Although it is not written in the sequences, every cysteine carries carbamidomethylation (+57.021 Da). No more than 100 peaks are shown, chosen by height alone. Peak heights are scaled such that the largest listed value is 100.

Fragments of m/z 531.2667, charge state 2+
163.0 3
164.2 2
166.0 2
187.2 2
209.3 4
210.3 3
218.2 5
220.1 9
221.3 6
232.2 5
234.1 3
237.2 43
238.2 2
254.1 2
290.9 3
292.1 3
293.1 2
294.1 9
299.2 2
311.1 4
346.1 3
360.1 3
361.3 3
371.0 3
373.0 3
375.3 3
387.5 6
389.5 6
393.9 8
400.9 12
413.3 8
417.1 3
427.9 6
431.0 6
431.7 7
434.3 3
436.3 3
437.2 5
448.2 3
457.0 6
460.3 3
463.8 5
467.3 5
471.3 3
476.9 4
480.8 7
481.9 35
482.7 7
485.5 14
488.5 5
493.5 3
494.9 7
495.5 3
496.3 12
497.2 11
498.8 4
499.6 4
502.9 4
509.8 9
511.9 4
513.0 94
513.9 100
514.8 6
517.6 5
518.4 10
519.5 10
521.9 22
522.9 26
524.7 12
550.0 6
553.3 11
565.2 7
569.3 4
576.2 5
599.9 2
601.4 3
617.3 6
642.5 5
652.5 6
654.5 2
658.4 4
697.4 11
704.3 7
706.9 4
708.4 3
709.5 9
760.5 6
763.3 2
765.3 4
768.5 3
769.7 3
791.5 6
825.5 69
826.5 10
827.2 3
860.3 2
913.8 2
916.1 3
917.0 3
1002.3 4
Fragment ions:
232.2,y2+ +GR
360.1,y3+ +Q
697.4,y6+ +AEH
825.5,y8+ +GA
481.9,y9++ +H
237.2,b2+ +VH
294.1,b3+ +G
436.3,b5+ +AA
565.2,b6+ +E
826.5,y8+ iso1
Sequence: VHGAAEHQGR
Match confidence: 0.99
PTMs: none
Molecular formula: C43H68N18O14
Calculated monoisotopic mass: 1060.5162 Da
Backbone bonds with an ion: 8 of 9
Protein: Lysophospholipase (H641_07095, U1F8Y5)
Cleavage: one end was not made by the enzyme

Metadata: Organism of origin: Cutibacterium granulosum DSM 20700. Digested with trypsin. Fragment spectra were generated by CID and measured on Orbitrap Fusion Lumos. The fragment scans are low resolution (about ±0.5 m/z).